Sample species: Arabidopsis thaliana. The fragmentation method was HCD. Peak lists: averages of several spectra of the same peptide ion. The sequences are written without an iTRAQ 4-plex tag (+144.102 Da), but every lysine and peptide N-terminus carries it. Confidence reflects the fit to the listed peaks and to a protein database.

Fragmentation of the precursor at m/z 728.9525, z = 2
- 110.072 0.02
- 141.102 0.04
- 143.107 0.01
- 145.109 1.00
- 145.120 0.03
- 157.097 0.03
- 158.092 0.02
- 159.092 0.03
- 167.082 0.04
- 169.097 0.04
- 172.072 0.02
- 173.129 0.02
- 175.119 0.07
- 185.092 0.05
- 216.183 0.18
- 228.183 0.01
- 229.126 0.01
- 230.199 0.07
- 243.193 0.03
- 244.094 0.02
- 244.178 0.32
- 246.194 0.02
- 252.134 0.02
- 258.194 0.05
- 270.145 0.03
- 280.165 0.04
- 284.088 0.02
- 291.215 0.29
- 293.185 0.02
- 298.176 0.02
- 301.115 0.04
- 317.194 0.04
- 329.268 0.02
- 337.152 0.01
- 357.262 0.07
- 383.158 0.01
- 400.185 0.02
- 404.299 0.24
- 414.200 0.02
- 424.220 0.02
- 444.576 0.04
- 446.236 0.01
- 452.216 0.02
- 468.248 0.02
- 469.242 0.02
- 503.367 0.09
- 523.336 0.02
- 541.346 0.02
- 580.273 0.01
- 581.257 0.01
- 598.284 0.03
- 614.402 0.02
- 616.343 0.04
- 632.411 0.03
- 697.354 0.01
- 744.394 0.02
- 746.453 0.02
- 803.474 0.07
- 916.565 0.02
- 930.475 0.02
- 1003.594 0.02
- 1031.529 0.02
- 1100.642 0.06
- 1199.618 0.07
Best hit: VLPSIGNEVLK
Certainty: 99%
Alternatives: nothing close
PTMs: only the fixed ones
Chemical formula: C61[13C]6H117N15[15N]2O18
Calculated mass: 1455.8904 Da
Matched intensity: 70%
Bond coverage: 10 of 10
Stretches of unproven order: none
Annotation:
- 110.072 0.02 unknown
- 141.102 0.04 unknown
- 143.107 0.01 unknown
- 145.109 1.00 tag ion
- 145.120 0.03 unknown
- 157.097 0.03 unknown
- 158.092 0.02 unknown
- 159.092 0.03 unknown
- 167.082 0.04 unknown
- 169.097 0.04 unknown
- 172.072 0.02 unknown
- 173.129 0.02 unknown
- 175.119 0.07 unknown
- 185.092 0.05 unknown
- 216.183 0.18 a1
- 228.183 0.01 unknown
- 229.126 0.01 unknown
- 230.199 0.07 unknown
- 243.193 0.03 unknown
- 244.094 0.02 unknown
- 244.178 0.32 b1
- 246.194 0.02 unknown
- 252.134 0.02 unknown
- 258.194 0.05 unknown
- 270.145 0.03 unknown
- 280.165 0.04 internal-LPS-H2O
- 284.088 0.02 unknown
- 291.215 0.29 y1
- 293.185 0.02 unknown
- 298.176 0.02 internal-LPS
- 301.115 0.04 internal-GNE
- 317.194 0.04 unknown
- 329.268 0.02 a2
- 337.152 0.01 unknown
- 357.262 0.07 b2
- 383.158 0.01 unknown
- 400.185 0.02 internal-GNEV
- 404.299 0.24 y2
- 414.200 0.02 internal-IGNE
- 424.220 0.02 unknown
- 444.576 0.04 unknown
- 446.236 0.01 unknown
- 452.216 0.02 unknown
- 468.248 0.02 unknown
- 469.242 0.02 internal-PSIGN
- 503.367 0.09 y3
- 523.336 0.02 b4-H2O
- 541.346 0.02 b4
- 580.273 0.01 unknown
- 581.257 0.01 unknown
- 598.284 0.03 internal-PSIGNE
- 614.402 0.02 y4-H2O
- 616.343 0.04 unknown
- 632.411 0.03 y4
- 697.354 0.01 unknown
- 744.394 0.02 unknown
- 746.453 0.02 y5
- 803.474 0.07 y6
- 916.565 0.02 y7
- 930.475 0.02 unknown
- 1003.594 0.02 y8
- 1031.529 0.02 unknown
- 1100.642 0.06 y9
- 1199.618 0.07 unknown